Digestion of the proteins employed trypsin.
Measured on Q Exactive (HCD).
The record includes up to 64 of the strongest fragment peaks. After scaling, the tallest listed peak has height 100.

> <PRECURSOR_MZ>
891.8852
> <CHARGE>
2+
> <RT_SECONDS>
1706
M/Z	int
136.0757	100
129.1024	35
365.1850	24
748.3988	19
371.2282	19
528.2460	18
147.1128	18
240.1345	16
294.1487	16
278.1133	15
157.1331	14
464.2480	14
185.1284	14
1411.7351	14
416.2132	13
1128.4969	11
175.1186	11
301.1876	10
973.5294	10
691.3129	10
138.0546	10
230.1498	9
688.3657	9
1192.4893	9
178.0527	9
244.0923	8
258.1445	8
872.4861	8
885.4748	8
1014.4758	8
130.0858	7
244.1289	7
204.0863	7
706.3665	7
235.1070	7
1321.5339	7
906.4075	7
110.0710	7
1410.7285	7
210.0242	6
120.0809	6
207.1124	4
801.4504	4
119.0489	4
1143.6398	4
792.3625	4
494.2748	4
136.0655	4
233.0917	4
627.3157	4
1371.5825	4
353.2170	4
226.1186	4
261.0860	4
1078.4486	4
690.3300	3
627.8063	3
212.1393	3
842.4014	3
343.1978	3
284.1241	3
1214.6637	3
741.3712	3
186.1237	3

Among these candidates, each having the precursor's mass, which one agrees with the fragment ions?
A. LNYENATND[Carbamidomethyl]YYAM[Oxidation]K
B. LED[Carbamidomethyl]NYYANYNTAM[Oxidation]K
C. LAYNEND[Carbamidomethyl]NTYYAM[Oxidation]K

LAYNEND[Carbamidomethyl]NTYYAM[Oxidation]K, listed as C.

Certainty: 0.90
Annotation:
m/z 147.11: y1 +K
m/z 294.15: y2 +M[Oxidation]
m/z 365.19: y3 +A
m/z 528.25: y4 +Y
m/z 691.31: y5 +Y
m/z 792.36: y6 +T
m/z 906.41: y7 +N
m/z 1078.45: y8 +D[Carbamidomethyl]
m/z 1192.49: y9 +N
m/z 1321.53: y10 +E
m/z 185.13: b2 +LA
m/z 129.10: y1-H2O
m/z 130.09: y1-NH3
m/z 230.15: y2-CH4SO
m/z 301.19: y3-CH4SO
m/z 464.25: y4-CH4SO
m/z 627.32: y5-CH4SO
m/z 842.40: y7-CH4SO
m/z 1128.50: y9-CH4SO
m/z 1371.58: y11-CH4SO
m/z 157.13: a2
m/z 136.08: Imm-Y